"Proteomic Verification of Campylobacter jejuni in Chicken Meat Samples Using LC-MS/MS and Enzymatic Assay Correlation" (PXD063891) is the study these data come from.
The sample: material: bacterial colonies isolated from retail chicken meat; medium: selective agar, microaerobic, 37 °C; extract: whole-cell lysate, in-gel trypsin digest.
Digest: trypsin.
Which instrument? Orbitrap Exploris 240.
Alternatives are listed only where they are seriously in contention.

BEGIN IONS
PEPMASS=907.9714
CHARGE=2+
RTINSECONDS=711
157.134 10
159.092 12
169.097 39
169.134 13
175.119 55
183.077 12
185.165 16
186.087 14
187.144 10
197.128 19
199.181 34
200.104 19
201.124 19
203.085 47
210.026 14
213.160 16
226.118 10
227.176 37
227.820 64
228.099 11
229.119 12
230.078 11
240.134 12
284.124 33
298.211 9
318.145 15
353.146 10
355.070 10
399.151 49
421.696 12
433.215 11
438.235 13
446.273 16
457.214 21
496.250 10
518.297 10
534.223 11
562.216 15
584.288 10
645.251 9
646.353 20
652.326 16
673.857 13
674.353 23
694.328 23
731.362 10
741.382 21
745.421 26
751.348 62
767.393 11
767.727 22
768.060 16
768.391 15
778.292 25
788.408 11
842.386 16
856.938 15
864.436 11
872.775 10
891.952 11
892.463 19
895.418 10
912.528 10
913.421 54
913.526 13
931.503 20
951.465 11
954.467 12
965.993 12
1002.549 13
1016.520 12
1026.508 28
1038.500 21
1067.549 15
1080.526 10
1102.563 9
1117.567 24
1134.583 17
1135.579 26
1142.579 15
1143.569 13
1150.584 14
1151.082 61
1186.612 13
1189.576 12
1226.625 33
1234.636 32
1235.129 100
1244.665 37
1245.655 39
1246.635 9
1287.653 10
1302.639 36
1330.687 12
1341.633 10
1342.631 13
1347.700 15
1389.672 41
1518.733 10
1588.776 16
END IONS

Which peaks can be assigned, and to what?
159.092: Imm-W; 175.119: y1; 199.181: a2; 227.176: b2; 298.211: b3; 518.297: y4; 646.353: y5; 745.421: y6; 931.503: y7; 1002.549: y8; 1117.567: y9; 1302.639: y11; 1389.672: y12; 1588.776: y14

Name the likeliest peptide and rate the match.
LIAQSGQDAWVQELTR
Chance of being right: 99%

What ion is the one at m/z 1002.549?
m/z 1002.549 is assigned as y8, that is, the last 8 residues (AWVQELTR), charge 1+.

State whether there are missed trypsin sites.
Missed sites: 0.

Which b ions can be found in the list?
b2 and b3.

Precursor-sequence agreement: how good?
Theoretical m/z 907.9734; mass error -2.2 ppm.